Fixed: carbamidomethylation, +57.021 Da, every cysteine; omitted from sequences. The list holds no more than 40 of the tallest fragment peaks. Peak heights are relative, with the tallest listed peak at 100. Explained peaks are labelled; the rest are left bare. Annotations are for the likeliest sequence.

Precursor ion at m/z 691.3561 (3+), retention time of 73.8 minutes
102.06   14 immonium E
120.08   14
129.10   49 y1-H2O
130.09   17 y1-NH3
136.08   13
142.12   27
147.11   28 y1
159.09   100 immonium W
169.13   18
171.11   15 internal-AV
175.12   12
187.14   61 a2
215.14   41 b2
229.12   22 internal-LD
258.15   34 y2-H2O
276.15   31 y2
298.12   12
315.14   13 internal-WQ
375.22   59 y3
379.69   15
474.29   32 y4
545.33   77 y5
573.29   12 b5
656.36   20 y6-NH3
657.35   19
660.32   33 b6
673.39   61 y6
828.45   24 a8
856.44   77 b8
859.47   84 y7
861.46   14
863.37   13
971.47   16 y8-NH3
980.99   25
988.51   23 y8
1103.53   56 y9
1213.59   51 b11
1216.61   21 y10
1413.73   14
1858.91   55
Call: LTDDKSPVLDEWQAVVEK (confident)
Formula: C92H146N22O32 | Monoisotopic mass: 2071.0474 Da | Precursor mass error: -0.4 ppm | Matched intensity: 81% | Cleavages seen: 13 of 17 | Protein match: Dynein-1, subspecies f (Dhc98D, Q9VAV5) | Protein's organism: Drosophila melanogaster | Neutral mass: 2071.046 Da | Order not fixed by the main ion series: L1-T2, D3-K5, P7-V8

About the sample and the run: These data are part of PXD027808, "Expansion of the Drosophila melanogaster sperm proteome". The biological source of the sample is Drosophila melanogaster. Enzyme used for proteolysis: trypsin. Measurements were performed with Q Exactive as the instrument.